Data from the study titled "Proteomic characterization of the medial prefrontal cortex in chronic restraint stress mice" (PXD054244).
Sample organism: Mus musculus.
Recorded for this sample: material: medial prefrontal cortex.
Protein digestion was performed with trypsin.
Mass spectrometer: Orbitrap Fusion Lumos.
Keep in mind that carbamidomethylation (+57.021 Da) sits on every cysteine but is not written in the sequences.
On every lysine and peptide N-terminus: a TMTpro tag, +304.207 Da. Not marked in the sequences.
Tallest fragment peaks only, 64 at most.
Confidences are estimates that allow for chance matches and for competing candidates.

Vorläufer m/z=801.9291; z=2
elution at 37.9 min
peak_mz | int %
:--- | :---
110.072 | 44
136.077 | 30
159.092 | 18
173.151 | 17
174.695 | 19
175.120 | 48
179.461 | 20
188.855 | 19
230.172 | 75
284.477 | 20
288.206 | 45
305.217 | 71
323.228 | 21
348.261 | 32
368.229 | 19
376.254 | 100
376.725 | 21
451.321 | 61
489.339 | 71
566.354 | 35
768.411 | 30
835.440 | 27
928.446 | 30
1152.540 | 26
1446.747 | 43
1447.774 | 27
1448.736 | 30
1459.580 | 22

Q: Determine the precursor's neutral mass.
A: A neutral mass of 1601.844 Da follows from (m/z − 1.00728) × 2.

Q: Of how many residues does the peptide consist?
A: 8 residues in total.

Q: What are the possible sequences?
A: ALWCSDDK
Probability correct: 0.99

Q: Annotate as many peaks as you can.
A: imm W = 159.092 | whole tag = 305.217 | a1 = 348.261 | b1 = 376.254 | y1 = 451.321 | b2 = 489.339 | y2 = 566.354 | y4 = 768.411 | y5 = 928.446 | b7 = 1152.540